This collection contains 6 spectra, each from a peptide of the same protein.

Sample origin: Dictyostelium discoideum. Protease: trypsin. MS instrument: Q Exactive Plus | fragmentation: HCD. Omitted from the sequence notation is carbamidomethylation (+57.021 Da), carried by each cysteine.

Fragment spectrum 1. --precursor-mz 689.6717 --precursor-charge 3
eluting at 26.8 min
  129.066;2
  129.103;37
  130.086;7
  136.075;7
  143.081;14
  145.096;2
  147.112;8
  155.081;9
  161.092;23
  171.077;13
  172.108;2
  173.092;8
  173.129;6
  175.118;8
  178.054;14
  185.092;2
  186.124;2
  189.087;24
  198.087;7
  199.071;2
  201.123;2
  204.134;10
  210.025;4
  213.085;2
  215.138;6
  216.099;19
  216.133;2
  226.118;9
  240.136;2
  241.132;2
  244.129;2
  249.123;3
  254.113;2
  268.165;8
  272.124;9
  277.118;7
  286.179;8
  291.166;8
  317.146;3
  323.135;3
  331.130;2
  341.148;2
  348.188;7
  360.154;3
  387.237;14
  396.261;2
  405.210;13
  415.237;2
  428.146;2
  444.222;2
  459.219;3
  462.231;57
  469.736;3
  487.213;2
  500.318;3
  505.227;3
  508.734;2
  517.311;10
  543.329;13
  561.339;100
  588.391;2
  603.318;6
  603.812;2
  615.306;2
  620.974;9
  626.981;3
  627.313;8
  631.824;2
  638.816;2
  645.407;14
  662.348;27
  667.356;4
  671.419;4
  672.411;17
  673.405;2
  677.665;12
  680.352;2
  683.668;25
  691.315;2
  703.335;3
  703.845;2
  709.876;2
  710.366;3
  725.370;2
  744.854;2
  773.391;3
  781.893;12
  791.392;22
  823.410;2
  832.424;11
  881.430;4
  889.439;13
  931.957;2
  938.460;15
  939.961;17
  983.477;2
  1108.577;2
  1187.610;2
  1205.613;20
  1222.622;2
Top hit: TSTNTNDKPGIFETVGGGSGK, very high
Assignments: 129.10 = y1-H2O, 130.09 = y1-NH3, 147.11 = y1, 155.08 = int PG, 161.09 = a2, 171.08 = b2-H2O, 173.13 = int TV-CO, 186.12 = y2-H2O, 189.09 = b2, 198.09 = int TN-H2O, 201.12 = int TV, 204.13 = y2, 216.10 = int TN, 216.13 = int DK-CO, 244.13 = int DK, 249.12 = int FE-CO, 268.17 = int PGI, 272.12 = b3-H2O, 277.12 = int FE, 291.17 = y3, 317.15 = int TNT, 348.19 = y4, 396.26 = int KPGI, 405.21 = y5, 415.24 = int PGIF, 444.22 = y6-H2O, 459.22 = int TNDK, 462.23 = y6, 469.74 = y10 2+, 487.21 = b5-H2O, 505.23 = b5, 508.73 = b10 2+, 603.32 = y13 2+, 626.98 = y19 3+, 638.82 = b12 2+, 662.35 = y8, 667.36 = y14 2+, 683.67 = p-H2O 3+, 703.34 = b13 2+, 744.85 = b14-H2O 2+, 773.39 = y9-H2O, 781.89 = y16 2+, 791.39 = y9, 823.41 = y17-H2O 2+, 832.42 = y17 2+, 889.44 = y18 2+, 938.46 = y10, 939.96 = y19 2+, 983.48 = y20 2+, 1108.58 = y12, 1187.61 = y13-H2O, 1205.61 = y13

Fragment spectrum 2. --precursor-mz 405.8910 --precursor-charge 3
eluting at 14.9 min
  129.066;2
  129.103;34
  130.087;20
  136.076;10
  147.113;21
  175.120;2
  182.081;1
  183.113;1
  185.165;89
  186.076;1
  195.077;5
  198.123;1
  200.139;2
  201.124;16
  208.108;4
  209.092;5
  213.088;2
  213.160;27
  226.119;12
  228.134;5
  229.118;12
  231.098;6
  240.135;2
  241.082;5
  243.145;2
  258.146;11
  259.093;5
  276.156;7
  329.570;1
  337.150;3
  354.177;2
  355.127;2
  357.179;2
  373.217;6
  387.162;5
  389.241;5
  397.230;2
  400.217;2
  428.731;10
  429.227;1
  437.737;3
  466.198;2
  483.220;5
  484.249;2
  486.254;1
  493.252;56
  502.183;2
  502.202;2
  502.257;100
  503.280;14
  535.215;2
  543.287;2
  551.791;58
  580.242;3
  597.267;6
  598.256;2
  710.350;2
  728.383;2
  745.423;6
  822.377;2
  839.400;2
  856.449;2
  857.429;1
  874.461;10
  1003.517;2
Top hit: LVEENKNLEK, very high
Assignments: 129.10 = y1-H2O, 130.09 = y1-NH3, 147.11 = y1, 185.17 = a2, 200.14 = int NL-CO, 201.12 = int VE-CO, 213.16 = b2, 228.13 = int NL, 229.12 = int VE, 231.10 = int EE-CO, 241.08 = int EE-H2O, 243.15 = int NK, 258.15 = y2-H2O, 259.09 = int EE, 276.16 = y2, 357.18 = int NLE, 373.22 = y6 2+, 389.24 = y3, 400.22 = p-NH3 3+, 428.73 = y7-H2O 2+, 429.23 = y7-NH3 2+, 437.74 = y7 2+, 486.25 = y4-NH3, 493.25 = y8-H2O 2+, 502.26 = y8 2+, 503.28 = y4, 551.79 = y9 2+, 745.42 = y6, 856.45 = y7-H2O, 857.43 = y7-NH3, 874.46 = y7, 1003.52 = y8

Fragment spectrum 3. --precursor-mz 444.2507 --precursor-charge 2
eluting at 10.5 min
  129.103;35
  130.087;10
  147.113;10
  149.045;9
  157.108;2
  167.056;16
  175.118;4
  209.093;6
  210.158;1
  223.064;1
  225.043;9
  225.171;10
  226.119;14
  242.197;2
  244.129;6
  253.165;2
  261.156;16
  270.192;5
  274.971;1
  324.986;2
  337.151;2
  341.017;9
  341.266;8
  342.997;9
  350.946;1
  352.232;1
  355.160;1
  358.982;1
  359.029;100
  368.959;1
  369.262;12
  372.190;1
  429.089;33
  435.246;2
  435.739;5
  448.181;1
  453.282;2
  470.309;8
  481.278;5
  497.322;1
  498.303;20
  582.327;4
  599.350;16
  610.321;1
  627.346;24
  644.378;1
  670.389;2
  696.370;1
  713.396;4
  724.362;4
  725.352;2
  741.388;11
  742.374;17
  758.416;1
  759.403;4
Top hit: RLVEENK, very high
Assignments: 129.10 = y1-H2O, 130.09 = y1-NH3, 147.11 = y1, 242.20 = a2, 244.13 = y2-NH3, 253.17 = b2-NH3, 261.16 = y2, 270.19 = b2, 341.27 = a3, 352.23 = b3-NH3, 369.26 = b3, 372.19 = y3-H2O, 435.25 = p-H2O 2+, 435.74 = p-NH3 2+, 470.31 = a4, 481.28 = b4-NH3, 498.30 = b4, 599.35 = a5, 610.32 = b5-NH3, 627.35 = b5, 713.40 = a6, 724.36 = b6-NH3, 741.39 = b6

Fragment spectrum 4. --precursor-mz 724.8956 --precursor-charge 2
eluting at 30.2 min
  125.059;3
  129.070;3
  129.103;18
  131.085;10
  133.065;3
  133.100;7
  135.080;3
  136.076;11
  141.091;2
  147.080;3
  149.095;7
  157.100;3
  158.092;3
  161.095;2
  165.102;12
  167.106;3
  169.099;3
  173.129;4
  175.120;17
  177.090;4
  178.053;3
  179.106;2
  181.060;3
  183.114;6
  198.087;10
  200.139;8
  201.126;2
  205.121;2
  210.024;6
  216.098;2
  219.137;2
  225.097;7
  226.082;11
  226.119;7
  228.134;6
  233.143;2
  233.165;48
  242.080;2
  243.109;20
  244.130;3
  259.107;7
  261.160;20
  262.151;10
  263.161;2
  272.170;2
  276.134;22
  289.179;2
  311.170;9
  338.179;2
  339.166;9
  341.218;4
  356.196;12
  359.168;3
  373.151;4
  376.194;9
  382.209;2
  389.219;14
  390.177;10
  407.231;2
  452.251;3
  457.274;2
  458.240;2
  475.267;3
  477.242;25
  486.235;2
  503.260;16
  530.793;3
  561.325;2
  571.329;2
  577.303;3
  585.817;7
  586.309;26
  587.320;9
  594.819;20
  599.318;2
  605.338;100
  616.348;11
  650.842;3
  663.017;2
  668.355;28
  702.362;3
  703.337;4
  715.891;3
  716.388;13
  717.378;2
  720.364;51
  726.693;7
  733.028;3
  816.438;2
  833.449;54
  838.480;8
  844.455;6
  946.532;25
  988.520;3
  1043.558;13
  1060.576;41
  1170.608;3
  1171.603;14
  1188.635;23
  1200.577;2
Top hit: IFQNLLDKTNSR, very high
Assignments: 158.09 = y1-NH3, 175.12 = y1, 198.09 = int TN-H2O, 200.14 = int NL-CO, 216.10 = int TN, 228.13 = int NL, 233.17 = a2, 243.11 = int QN, 244.13 = int DK, 261.16 = b2, 262.15 = y2, 276.13 = int FQ, 341.22 = int NLL, 356.20 = int QNL, 359.17 = y3-NH3, 376.19 = y3, 389.22 = b3, 390.18 = int FQN, 475.27 = a4, 477.24 = y4, 486.24 = b4-NH3, 503.26 = b4, 530.79 = y9 2+, 585.82 = b10-NH3 2+, 586.31 = y10-NH3 2+, 594.82 = y10 2+, 599.32 = b5-NH3, 605.34 = y5, 616.35 = b5, 668.36 = y11 2+, 703.34 = y6-NH3, 715.89 = p-H2O 2+, 716.39 = p-NH3 2+, 720.36 = y6, 833.45 = y7, 844.46 = b7, 946.53 = y8, 1043.56 = y9-NH3, 1060.58 = y9, 1170.61 = b10-NH3, 1171.60 = y10-NH3, 1188.64 = y10

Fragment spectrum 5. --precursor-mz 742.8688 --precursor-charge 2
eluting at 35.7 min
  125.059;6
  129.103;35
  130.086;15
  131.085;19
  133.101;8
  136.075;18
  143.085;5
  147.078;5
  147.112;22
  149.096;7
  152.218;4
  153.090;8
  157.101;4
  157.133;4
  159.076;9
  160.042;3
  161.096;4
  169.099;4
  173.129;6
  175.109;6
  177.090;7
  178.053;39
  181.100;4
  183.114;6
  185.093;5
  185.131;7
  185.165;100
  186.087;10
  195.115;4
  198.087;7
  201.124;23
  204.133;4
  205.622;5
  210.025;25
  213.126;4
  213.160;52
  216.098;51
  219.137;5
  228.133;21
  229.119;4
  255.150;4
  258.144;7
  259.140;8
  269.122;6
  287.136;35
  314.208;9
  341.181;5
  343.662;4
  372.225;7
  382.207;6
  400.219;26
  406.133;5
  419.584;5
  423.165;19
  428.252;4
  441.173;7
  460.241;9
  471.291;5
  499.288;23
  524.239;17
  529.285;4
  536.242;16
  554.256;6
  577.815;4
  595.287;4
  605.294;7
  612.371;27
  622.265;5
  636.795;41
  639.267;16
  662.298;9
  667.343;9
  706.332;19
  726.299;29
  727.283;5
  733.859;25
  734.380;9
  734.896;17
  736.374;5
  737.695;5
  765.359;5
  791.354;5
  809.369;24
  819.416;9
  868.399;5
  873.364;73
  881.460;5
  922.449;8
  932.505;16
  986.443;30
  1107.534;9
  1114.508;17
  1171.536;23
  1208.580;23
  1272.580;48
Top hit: IVTGGAIFSDTM(+15.99)EK, very high
Assignments: 129.10 = y1-H2O, 130.09 = y1-NH3, 147.11 = y1, 157.13 = int AI-CO, 159.08 = int TG, 173.13 = int VT-CO, 183.11 = int VT-H2O, 185.13 = int AI, 185.17 = a2, 186.09 = int GGA, 198.09 = int TGG-H2O, 201.12 = int VT, 213.16 = b2, 216.10 = int TGG, 258.14 = y2-H2O, 287.14 = int TGGA, 314.21 = b3, 428.25 = b5, 460.24 = y4-CH4SO, 471.29 = a6, 499.29 = b6, 524.24 = y4, 612.37 = b7, 636.80 = y12 2+, 639.27 = y5, 662.30 = y6-CH4SO, 726.30 = y6, 733.86 = p-H2O 2+, 809.37 = y7-CH4SO, 873.36 = y7, 922.45 = y8-CH4SO, 986.44 = y8, 1107.53 = y11-CH4SO, 1114.51 = y10, 1171.54 = y11, 1208.58 = y12-CH4SO, 1272.58 = y12

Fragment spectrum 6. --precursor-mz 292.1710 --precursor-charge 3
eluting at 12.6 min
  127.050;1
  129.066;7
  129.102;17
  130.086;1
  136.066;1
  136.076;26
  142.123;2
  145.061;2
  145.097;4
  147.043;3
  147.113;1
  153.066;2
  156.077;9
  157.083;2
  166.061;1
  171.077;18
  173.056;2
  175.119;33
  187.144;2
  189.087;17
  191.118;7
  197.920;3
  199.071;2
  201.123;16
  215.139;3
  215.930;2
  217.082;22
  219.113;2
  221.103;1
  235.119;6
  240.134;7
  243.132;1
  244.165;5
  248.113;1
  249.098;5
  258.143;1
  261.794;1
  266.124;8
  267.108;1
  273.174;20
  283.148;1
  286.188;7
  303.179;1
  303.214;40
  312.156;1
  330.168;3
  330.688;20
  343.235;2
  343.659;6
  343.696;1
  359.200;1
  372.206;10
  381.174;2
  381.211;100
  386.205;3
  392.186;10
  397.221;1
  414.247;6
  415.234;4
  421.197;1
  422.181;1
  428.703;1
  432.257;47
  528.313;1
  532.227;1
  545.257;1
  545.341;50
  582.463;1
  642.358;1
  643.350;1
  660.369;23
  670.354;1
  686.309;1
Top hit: ITDIEKR, very high
Assignments: 175.12 = y1, 187.14 = a2, 189.09 = int TD-CO, 199.07 = int TD-H2O, 215.14 = b2, 217.08 = int TD, 240.13 = int EK-H2O, 243.13 = int IE, 258.14 = int EK, 273.17 = y4 2+, 286.19 = y2-NH3, 303.21 = y2, 312.16 = b3-H2O, 330.17 = b3, 330.69 = y5 2+, 372.21 = y6-H2O 2+, 381.21 = y6 2+, 414.25 = y3-H2O, 415.23 = y3-NH3, 432.26 = y3, 528.31 = y4-NH3, 545.34 = y4, 642.36 = y5-H2O, 660.37 = y5

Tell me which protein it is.
Uncharacterized protein DDB_G0290685 (DDB_G0290685, Q54G14).

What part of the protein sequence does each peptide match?
IFQNLLDKTNSR (78-89), ITDIEKR (90-96), RLVEENK (106-112), LVEENKNLEK (107-116), TSTNTNDKPGIFETVGGGSGK (311-331), IVTGGAIFSDTMEK (341-354).

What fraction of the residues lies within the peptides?
Covered: 65 of 1081 residues = 6%.